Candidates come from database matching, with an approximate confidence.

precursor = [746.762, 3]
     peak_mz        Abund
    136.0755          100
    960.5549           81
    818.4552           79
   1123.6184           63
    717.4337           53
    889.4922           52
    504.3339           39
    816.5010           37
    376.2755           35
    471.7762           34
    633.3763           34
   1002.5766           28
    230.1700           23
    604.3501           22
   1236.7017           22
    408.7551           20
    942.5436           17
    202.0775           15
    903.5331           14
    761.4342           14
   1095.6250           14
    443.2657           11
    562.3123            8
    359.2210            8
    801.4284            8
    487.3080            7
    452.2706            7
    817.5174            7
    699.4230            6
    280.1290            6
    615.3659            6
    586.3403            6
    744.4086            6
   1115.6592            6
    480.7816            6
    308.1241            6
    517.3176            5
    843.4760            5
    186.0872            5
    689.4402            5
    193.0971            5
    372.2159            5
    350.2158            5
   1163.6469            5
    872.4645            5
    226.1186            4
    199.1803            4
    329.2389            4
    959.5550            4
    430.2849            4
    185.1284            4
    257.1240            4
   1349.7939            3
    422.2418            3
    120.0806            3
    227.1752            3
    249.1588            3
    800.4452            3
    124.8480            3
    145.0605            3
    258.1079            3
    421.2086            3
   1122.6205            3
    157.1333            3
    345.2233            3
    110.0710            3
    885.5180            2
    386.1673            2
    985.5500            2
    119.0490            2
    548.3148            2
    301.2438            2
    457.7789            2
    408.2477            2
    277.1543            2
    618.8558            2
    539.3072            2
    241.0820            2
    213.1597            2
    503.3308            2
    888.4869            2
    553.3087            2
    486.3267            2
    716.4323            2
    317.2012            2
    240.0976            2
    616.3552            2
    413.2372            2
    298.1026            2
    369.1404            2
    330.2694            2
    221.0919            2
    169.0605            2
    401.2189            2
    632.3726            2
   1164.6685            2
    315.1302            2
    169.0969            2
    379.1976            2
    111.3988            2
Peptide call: (tmt)-SLSSIVSGYIIAGQEQK(tmt) [very high]
Mods: a TMT 6/10/11-plex tag on the N-terminus and a TMT 6/10/11-plex tag on K17
Molecular formula: C94[13C]8H170N22[15N]2O31
Theoretical neutral mass: 2237.2673 Da
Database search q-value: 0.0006
Annotated peaks: 136.0755 = immonium Y; 960.5549 = b8; 818.4552 = y5; 1123.6184 = b9; 717.4337 = b5; 889.4922 = y6; 504.3339 = y2; 816.5010 = b6; 376.2755 = y1; 633.3763 = y3; 1002.5766 = y7; 230.1700 = whole tag; 604.3501 = b4; 1236.7017 = b10; 942.5436 = b8-H2O; 903.5331 = b7; 761.4342 = y4; 1095.6250 = a9; 801.4284 = y5-NH3; 487.3080 = y2-NH3; 699.4230 = b5-H2O; 615.3659 = y3-H2O; 586.3403 = b4-H2O; 744.4086 = y4-NH3; 1115.6592 = y8; 308.1241 = internal SGY; 517.3176 = b3; 186.0872 = internal GQ; 689.4402 = a5; 193.0971 = internal GY-CO; 372.2159 = y4-H2O(2+); 872.4645 = y6-NH3; 199.1803 = internal II-CO; 430.2849 = b2; 185.1284 = internal IA; 257.1240 = internal AGQ; 1349.7939 = b11; 227.1752 = internal II; 249.1588 = internal YI-CO; 800.4452 = y5-H2O; 145.0605 = internal SG; 258.1079 = internal QE; 421.2086 = internal SGYI; 157.1333 = internal IA-CO; 885.5180 = b7-H2O; 386.1673 = internal QEQ; 985.5500 = y7-NH3; 277.1543 = internal YI; 213.1597 = internal IV; 486.3267 = y2-H2O; 317.2012 = b1; 240.0976 = internal QE-H2O; 616.3552 = y3-NH3; 221.0919 = internal GY; 401.2189 = y5-NH3(2+); 315.1302 = internal GQE

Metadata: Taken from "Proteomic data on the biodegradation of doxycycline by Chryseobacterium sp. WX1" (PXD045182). This sample is of Chryseobacterium sp. P567 origin. The sample: strain: WX1; material: cells; time: 24 h; medium: doxycycline degradation medium. Digestion: trypsin. Spectra from Orbitrap Exploris 480, fragmentation method HCD.